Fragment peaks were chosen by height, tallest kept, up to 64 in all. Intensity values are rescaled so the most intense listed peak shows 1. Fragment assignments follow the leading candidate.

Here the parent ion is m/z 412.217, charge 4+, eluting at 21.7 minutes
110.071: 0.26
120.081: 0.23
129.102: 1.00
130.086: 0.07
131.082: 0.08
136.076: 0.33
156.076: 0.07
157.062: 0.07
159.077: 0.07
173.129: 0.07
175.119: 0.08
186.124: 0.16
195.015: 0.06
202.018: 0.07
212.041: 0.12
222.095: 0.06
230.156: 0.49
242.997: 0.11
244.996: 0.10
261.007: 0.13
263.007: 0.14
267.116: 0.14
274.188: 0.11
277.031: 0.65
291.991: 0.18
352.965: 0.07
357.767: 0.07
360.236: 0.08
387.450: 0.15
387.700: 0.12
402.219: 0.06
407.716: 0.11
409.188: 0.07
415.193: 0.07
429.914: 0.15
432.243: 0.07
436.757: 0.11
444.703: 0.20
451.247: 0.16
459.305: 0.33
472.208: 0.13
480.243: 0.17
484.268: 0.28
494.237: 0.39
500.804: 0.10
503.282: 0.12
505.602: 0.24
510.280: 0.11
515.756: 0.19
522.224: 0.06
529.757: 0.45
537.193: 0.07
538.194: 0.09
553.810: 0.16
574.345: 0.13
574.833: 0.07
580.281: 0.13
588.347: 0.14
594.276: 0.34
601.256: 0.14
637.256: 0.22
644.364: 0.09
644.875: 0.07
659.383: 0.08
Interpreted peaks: y4++ 230.156 | b9++ 529.757 | b8++ 494.237 | b10++ 594.276 | y4 459.305 | b7++ 444.703 | y5 588.347 | prec-H2O++++ 407.716 | y2 274.188 | y6 659.383 | b6++ 409.188 | b3 415.193
Plausible peptides: {"REEMDRAVAEGKRV": "confident"}
Formula: C66H116N24O23S
Backbone bonds with an ion: 7 of 13
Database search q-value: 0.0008
Observed mass: 1644.839 Da

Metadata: The study's record names Escherichia coli and Homo sapiens. Experimental condition: strain: A549; material: cells. The peptides were not produced by a protease digestion step. Instrument: Orbitrap Exploris 480, HCD.